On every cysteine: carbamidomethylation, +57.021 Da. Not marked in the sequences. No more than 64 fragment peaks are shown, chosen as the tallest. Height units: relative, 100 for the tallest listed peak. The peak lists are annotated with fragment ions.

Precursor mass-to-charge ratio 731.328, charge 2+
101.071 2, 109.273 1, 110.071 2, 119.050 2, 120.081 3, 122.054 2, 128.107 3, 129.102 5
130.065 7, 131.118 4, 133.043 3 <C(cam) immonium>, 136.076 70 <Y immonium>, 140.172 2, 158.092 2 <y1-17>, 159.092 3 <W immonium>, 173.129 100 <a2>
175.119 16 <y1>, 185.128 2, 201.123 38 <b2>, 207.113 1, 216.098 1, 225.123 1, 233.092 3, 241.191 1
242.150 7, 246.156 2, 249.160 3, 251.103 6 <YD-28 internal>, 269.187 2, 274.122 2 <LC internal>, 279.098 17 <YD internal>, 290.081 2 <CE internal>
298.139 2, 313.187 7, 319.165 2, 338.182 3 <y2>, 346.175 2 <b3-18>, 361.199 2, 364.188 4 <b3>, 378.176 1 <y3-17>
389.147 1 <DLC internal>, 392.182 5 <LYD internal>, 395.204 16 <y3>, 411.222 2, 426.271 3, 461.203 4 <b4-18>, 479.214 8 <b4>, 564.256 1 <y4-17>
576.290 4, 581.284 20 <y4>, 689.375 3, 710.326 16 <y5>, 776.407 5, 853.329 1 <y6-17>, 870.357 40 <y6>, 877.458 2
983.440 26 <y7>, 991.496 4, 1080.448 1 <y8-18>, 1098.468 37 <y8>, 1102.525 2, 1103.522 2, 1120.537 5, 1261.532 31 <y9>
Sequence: SLYDLCEWGYR
Estimated probability: 99%
Theoretical neutral mass: 1460.6395 Da; Intensity explained: 83%; Bonds covered: 9 of 10; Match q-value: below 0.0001; Species: Leishmania tarentolae; Neutral mass: 1460.641 Da

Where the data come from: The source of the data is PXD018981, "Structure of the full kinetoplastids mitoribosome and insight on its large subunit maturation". Species in the dataset: Leishmania tarentolae and Trypanosoma cruzi cruzi. Digestion: trypsin. Run on Q Exactive, fragmented with HCD.